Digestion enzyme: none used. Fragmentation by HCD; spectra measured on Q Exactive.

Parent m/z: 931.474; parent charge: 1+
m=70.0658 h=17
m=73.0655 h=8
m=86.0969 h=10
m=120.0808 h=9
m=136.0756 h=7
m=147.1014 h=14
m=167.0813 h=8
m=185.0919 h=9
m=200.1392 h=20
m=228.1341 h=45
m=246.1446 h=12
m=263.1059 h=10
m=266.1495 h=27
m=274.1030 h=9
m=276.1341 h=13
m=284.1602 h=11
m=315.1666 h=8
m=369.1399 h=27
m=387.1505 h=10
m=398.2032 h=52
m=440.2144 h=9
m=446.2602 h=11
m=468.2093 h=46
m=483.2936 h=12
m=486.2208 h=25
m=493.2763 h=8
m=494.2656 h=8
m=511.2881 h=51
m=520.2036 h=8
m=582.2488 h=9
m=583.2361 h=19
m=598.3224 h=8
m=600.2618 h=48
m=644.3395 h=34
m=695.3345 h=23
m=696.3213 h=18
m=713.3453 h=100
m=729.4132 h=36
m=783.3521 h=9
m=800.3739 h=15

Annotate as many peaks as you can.
446.26 -> y4+, 729.41 -> y7+, 387.15 -> b4+, 486.22 -> b5+, 600.26 -> b6+, 713.35 -> b7+, 800.37 -> b8+, 369.14 -> b4-H2O+, 468.21 -> b5-H2O+, 582.25 -> b6-H2O+, 583.24 -> b6-NH3+, 695.33 -> b7-H2O+, 696.32 -> b7-NH3+, 783.35 -> b8-NH3+, 167.08 -> PS-H2O internal, 185.09 -> PS internal, 200.14 -> NI-CO internal, 228.13 -> NI internal, 266.15 -> PSV-H2O internal, 284.16 -> PSV internal, 315.17 -> NIS internal, 398.20 -> PSVN internal, 511.29 -> PSVNI internal, 598.32 -> PSVNIS internal, 70.07 -> imm(P), 86.10 -> imm(L/I)

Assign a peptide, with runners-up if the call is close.
SDPSVNISL, firm

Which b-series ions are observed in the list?
b4, b5, b6, b7 and b8.

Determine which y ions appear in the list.
y4 and y7.

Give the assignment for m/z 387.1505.
The peak at m/z 387.1505 is b4+: the first 4 residues (SDPS), charge 1+.